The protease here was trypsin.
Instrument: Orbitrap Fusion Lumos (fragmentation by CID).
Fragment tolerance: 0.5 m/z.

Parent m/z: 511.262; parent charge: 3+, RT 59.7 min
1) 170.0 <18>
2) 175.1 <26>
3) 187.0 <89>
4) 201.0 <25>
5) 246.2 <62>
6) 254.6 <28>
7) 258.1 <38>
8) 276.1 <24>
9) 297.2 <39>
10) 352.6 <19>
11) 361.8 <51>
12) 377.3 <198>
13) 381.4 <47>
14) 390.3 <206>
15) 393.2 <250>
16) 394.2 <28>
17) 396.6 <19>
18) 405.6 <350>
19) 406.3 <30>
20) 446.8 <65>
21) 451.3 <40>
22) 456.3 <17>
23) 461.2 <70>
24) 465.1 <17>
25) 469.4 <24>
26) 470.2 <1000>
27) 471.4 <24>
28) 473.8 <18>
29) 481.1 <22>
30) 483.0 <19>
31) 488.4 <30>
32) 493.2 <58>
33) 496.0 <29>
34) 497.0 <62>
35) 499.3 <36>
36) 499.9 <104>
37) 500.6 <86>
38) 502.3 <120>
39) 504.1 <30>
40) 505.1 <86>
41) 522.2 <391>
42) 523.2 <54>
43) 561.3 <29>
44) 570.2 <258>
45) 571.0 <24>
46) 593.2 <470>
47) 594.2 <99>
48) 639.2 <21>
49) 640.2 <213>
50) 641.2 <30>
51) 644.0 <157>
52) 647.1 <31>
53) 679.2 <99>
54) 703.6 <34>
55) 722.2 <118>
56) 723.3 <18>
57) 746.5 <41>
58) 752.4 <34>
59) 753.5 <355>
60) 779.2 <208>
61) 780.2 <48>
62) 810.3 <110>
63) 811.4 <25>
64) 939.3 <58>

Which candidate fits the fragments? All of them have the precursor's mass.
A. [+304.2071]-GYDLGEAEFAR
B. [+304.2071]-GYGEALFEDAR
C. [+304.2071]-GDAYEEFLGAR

Option A. b and y ions with a match: 16 for A, 4 for B and 4 for C.

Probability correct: 99%
Fragment ions:
- 175.1: y(1)+
- 297.2: y(5)++
- 377.3: b(4)++
- 390.3: y(7)++
- 393.2: y(3)+
- 394.2: y(3)+ isotope
- 405.6: b(5)++
- 446.8: y(8)++
- 470.2: b(6)++
- 522.2: y(4)+
- 523.2: y(4)+ isotope
- 570.2: b(8)++
- 593.2: y(5)+
- 594.2: y(5)+ isotope
- 640.2: b(3)+
- 641.2: b(3)+ isotope
- 644.0: b(9)++
- 679.2: b(10)++
- 722.2: y(6)+
- 723.3: y(6)+ isotope
- 753.5: b(4)+
- 779.2: y(7)+
- 780.2: y(7)+ isotope
- 810.3: b(5)+
- 811.4: b(5)+ isotope
- 939.3: b(6)+